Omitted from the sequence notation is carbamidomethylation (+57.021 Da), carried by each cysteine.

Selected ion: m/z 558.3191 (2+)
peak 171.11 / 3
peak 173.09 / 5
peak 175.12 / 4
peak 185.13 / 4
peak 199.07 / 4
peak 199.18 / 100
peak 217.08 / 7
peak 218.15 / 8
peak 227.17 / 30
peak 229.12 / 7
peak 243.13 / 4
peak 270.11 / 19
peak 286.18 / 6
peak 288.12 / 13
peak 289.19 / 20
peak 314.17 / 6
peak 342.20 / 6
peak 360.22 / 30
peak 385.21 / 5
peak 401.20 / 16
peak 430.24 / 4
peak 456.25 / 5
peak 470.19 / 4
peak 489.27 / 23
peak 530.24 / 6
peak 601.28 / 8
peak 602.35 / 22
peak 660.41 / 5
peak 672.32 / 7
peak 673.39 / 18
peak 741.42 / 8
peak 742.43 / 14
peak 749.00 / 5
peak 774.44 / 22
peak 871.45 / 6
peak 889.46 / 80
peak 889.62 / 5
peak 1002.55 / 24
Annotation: 218.15 [y2 +AK], 289.19 [y3 +A], 360.22 [y4 +A], 489.27 [y5 +E], 602.35 [y6 +L], 673.39 [y7 +A], 774.44 [y8 +T], 889.46 [y9 +D], 1002.55 [y10 +L], 227.17 [b2 +IL], 342.20 [b3 +D], 871.45 [y9-H2O], 199.18 [a2], 173.09 [internal TA], 185.13 [internal AL], 199.07 [internal DT-H2O], 217.08 [internal DT], 229.12 [internal LD], 243.13 [internal LE], 270.11 [internal DTA-H2O], 286.18 [internal TAL], 288.12 [internal DTA], 314.17 [internal ALE], 385.21 [internal ALEA], 401.20 [internal LDTA]
Rank 1: ILDTALEAAAK, 99%
Mods: none
Error: +0.2 ppm
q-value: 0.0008
Precursor neutral mass: 1114.624 Da
Stretches of unproven order: A10-K11

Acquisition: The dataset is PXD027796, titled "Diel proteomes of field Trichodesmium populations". Recorded for this sample: organism: Trichodesmium; material: colonies of mixed morphology; setting: open ocean surface, subtropical Atlantic; extract: SDS protein extract, tryptic digest. Protease: trypsin. Spectra were acquired on Q Exactive HF.